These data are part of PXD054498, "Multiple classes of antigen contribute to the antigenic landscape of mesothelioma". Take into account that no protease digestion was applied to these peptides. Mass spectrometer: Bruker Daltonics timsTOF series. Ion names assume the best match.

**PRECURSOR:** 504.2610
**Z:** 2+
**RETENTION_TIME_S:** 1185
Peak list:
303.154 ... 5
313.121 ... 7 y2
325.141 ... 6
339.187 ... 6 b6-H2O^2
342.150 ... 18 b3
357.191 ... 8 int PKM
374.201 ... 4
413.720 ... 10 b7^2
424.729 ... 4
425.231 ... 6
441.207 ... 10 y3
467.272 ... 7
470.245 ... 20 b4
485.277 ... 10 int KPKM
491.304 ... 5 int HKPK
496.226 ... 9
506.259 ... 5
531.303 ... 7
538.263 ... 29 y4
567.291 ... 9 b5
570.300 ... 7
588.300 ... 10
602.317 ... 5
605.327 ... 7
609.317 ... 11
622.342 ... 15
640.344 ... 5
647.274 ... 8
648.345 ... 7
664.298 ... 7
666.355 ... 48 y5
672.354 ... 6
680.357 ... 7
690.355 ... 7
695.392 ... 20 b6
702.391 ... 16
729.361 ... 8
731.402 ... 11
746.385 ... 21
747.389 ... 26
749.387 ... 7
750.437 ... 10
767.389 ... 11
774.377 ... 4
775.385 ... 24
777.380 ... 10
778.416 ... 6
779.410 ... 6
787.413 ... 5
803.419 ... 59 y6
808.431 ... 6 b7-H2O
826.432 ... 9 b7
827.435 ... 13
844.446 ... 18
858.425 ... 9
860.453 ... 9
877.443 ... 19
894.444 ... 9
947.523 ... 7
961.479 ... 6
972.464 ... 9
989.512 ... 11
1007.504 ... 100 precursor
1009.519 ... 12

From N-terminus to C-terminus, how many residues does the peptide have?
Residues: 8.

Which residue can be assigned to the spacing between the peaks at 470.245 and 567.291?
The two peaks differ by 97.046; this matches proline (P), residue mass 97.053.

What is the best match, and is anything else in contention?
GFHKPKMY
ID confidence: 0.99